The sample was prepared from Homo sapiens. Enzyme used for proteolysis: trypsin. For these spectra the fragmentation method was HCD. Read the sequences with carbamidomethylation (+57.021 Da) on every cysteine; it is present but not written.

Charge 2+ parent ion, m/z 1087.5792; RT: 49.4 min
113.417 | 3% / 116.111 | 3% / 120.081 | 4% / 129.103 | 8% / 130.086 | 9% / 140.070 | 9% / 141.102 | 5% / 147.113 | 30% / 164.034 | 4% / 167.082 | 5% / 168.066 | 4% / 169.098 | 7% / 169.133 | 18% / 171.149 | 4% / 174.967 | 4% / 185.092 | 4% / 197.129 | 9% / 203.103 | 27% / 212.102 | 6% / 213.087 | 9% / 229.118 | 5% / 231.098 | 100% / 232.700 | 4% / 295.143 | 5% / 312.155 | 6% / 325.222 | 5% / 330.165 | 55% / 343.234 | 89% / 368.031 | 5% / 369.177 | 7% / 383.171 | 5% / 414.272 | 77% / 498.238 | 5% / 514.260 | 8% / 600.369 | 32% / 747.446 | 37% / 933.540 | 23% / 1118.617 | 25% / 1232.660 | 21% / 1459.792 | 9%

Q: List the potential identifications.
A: TEVVGTQNLNGQSVFSVAPVK
Certainty: 0.99

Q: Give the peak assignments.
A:
- 120.081: immonium F
- 129.103: y1-H2O
- 130.086: y1-NH3
- 141.102: internal AP-CO
- 147.113: y1
- 169.098: internal AP
- 169.133: internal PV-CO
- 197.129: internal PV
- 203.103: a2
- 213.087: b2-H2O
- 229.118: internal EV
- 231.098: b2
- 312.155: b3-H2O
- 325.222: y3-H2O
- 330.165: b3
- 343.234: y3
- 414.272: y4
- 600.369: y6
- 747.446: y7
- 933.540: y9
- 1118.617: y11
- 1232.660: y12
- 1459.792: y14

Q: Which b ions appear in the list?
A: b2 and b3.

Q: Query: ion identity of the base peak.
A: The peak at m/z 231.098 comes from b2, that is, the first 2 residues (TE), charge 1+.

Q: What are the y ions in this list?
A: y1, y3, y4, y6, y7, y9, y11, y12 and y14.

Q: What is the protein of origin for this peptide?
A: Cilia- and flagella-associated protein 74 (CFAP74, Q9C0B2), residues 1408 to 1428.